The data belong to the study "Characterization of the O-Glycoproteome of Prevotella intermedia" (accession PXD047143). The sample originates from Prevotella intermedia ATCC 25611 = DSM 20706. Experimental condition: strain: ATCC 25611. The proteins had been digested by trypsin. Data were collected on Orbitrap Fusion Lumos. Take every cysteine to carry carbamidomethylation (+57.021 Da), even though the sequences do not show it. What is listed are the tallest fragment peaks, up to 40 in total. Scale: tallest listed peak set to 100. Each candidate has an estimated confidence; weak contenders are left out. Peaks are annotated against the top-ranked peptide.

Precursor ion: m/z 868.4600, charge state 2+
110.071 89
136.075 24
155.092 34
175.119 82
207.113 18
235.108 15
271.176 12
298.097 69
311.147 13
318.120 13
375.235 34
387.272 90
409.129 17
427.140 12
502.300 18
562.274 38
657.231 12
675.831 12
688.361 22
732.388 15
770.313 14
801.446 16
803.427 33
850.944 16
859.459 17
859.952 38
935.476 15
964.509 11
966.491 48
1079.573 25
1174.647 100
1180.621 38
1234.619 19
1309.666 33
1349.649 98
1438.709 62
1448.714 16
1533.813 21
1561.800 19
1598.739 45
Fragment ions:
m/z 175.119: y1 +R
m/z 387.272: y3 +VL
m/z 502.300: y4 +D
m/z 688.361: y6 +GE
m/z 801.446: y7 +I
m/z 964.509: y8 +Y
m/z 1174.647: y10 +PL
m/z 235.108: b2 +YA
m/z 562.274: b5 +GNR
m/z 935.476: b8 +PLY
m/z 1234.619: b11 +IGE
m/z 1349.649: b12 +D
m/z 1448.714: b13 +V
m/z 1561.800: b14 +L
m/z 271.176: y2-NH3
m/z 207.113: a2
m/z 1533.813: a14
m/z 859.459: p-H2O 2+
m/z 859.952: p-NH3 2+
m/z 136.075: imm(Y)
Call: YAGNRPLYIGEDVLR
Certainty: 0.99
Competing matches: none in contention
Mods: none | Molecular formula: C78H122N22O23 | Matched intensity: 52% | Bonds covered: 9 of 14 | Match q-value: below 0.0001 | Observed mass: 1734.905 Da
Further peaks fit a co-eluting peptide: HCEETLYALEDTVR [z=2] - b2 298.097, y3 375.235, b3 427.140, b5 657.231, y6 732.388, b6 770.313, y7 803.427, y8 966.491, y9 1079.573, y10 1180.621, y11 1309.666, y12 1438.709, y13 1598.739